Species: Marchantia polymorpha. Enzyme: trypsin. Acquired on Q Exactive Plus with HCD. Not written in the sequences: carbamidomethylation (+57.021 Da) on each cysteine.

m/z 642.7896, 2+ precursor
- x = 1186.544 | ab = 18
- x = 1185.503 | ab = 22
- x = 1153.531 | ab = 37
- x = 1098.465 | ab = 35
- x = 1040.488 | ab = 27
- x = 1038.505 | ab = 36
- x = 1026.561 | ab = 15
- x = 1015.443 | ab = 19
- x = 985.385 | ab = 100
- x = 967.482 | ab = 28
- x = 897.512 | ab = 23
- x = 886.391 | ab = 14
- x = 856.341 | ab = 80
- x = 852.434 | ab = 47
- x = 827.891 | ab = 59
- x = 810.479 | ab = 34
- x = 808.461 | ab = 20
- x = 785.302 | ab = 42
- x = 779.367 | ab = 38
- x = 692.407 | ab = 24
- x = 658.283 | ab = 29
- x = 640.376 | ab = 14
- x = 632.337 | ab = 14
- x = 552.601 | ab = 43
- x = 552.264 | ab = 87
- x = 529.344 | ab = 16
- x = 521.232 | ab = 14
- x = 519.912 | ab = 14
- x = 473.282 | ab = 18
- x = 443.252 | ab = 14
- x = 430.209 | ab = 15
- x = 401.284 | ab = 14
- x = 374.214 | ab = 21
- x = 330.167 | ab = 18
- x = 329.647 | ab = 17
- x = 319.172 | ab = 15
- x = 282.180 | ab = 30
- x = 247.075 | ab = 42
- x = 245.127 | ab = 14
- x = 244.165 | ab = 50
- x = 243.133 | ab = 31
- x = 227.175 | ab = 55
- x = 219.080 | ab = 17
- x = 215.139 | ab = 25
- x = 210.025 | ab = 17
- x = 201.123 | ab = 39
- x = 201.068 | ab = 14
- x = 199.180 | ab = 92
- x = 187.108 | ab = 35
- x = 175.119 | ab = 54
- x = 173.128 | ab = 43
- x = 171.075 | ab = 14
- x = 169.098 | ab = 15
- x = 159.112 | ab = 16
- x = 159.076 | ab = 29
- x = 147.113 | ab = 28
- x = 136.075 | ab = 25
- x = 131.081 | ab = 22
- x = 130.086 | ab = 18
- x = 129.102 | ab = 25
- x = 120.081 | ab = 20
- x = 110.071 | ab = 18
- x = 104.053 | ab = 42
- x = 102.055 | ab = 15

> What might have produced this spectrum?
MDADCYQLLR
Probability correct: 0.99

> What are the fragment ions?
175.119	y1
401.284	y3
529.344	y4
692.407	y5
852.434	y6
967.482	y7
1038.505	y8
1153.531	y9
247.075	b2
219.080	a2
104.053	immonium M
136.075	immonium Y

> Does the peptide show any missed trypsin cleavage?
There are none.

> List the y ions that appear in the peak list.
y1, y3, y4, y5, y6, y7, y8 and y9.

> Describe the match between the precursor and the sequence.
Compared with the calculated m/z (642.7892), the error amounts to +0.6 ppm.

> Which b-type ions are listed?
b2.